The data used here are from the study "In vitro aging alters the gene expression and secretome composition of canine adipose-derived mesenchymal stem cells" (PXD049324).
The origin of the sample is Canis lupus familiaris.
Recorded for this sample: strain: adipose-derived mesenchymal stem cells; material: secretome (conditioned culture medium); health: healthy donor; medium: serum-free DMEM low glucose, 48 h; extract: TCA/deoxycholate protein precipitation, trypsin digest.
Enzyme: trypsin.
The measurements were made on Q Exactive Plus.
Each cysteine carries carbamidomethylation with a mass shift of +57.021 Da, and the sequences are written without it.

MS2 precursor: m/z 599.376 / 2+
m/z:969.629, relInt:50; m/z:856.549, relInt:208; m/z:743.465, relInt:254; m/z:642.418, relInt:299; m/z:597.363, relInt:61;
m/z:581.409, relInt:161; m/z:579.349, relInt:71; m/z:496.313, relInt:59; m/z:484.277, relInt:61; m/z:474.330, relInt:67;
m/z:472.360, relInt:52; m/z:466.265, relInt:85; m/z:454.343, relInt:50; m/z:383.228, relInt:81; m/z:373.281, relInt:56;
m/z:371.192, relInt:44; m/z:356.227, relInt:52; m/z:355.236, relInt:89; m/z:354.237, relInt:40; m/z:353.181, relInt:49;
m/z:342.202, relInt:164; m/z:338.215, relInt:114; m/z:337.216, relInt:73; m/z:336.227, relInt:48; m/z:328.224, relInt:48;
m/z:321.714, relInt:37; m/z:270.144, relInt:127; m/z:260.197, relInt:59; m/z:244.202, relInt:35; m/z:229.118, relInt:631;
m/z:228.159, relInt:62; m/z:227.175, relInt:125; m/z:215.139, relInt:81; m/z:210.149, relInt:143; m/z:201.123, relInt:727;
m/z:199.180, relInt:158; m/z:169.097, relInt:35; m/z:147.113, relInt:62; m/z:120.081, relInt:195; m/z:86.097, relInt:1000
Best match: DLIITPATILK [0.99]
PTMs: none
Chemical formula: C56H100N12O16
Cleavages seen: 8 of 10
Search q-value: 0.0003
Protein match: Branched-chain-amino-acid aminotransferase (BCAT1, A0A8C0RPA1)
Protein's organism: Canis lupus
Measured neutral mass: 1196.737 Da
Residues the ladder does not order: D1-L2, P6-A7
Fragment ions: 147.113 -> y1; 260.197 -> y2; 373.281 -> y3; 474.330 -> y4; 642.418 -> y6; 321.714 -> y6++; 743.465 -> y7; 856.549 -> y8; 969.629 -> y9; 229.118 -> b2; 342.202 -> b3; 201.123 -> a2; 169.097 -> int. PA; 199.180 -> int. LI-CO; 215.139 -> int. IT; 227.175 -> int. LI; 270.144 -> int. TPA; 328.224 -> int. IIT; 371.192 -> int. TPAT; 383.228 -> int. ITPA; 496.313 -> int. PATIL; 86.097 -> L/I immonium